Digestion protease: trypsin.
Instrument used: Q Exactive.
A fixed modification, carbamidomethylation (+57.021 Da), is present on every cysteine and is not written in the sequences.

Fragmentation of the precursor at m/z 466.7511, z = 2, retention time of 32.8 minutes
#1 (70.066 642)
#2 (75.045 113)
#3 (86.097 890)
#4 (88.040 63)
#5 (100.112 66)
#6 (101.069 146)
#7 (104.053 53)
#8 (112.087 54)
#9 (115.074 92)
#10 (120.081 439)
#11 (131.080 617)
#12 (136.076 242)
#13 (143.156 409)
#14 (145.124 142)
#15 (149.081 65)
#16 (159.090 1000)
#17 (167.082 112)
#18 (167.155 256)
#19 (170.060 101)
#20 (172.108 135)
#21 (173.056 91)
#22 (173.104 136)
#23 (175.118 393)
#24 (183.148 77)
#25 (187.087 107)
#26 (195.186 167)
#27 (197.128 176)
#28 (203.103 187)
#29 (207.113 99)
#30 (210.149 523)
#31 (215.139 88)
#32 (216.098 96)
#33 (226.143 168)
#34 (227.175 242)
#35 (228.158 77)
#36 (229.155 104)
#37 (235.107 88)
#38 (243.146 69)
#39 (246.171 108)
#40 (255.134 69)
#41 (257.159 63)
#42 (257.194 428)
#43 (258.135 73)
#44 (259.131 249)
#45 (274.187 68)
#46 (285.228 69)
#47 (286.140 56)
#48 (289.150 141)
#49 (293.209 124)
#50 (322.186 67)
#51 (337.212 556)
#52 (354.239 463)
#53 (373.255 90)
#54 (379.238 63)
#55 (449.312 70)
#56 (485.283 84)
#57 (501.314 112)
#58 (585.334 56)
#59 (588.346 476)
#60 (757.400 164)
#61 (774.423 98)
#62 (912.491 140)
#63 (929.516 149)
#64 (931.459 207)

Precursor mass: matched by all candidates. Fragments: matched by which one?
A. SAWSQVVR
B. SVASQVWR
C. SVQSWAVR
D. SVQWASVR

Answer A: SAWSQVVR.

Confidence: very high
Fragment ions: y1 at 175.118, y2 at 274.187, y3 at 373.255, y4 at 501.314, y5 at 588.346, y6 at 774.423, y2-17 at 257.159, y6-17 at 757.400, a2 at 131.080, imm(R-17) at 112.087, imm(W) at 159.090